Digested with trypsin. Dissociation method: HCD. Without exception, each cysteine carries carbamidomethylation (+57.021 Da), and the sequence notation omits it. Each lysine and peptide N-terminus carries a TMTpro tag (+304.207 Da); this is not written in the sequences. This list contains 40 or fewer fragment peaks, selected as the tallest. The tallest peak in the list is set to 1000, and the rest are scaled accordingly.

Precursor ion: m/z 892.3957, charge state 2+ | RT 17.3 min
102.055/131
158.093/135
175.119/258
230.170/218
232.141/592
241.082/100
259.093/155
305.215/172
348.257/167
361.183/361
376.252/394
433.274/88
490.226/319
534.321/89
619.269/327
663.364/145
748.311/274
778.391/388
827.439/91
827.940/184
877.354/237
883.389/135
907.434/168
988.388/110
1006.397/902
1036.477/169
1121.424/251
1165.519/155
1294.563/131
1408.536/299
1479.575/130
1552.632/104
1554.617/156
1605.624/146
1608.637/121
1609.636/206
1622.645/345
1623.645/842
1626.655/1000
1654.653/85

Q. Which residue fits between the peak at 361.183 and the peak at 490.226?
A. Between the peaks lies a gap of 129.043, matching glutamate (E), for which the residue mass is 129.043.

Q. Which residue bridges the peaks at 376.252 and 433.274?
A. It works out to 57.022, which fits glycine (G) (residue mass 57.021).

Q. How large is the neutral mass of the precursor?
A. Multiplying (m/z − 1.00728) by 2 gives a neutral mass of 1782.777 Da.

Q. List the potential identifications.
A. AGTEDEEEEEEGR (prob. 0.99)

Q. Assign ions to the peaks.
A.
1006.40  y8
232.14  y2
376.25  b1
778.39  b5
361.18  y3
619.27  y5
490.23  y4
1408.54  y12
748.31  y6
175.12  y1
1121.42  y9
877.35  y7
305.22  whole tag
1036.48  b7
907.43  b6
348.26  a1
1165.52  b8
259.09  internal EE
663.36  b4
158.09  y1-17
883.39  parent-18(2+)
1294.56  b9
102.06  immonium E
988.39  y8-18
241.08  internal EE-18
534.32  b3
433.27  b2

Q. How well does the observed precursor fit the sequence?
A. The mass error is +2.9 ppm, as the calculated m/z is 892.3931.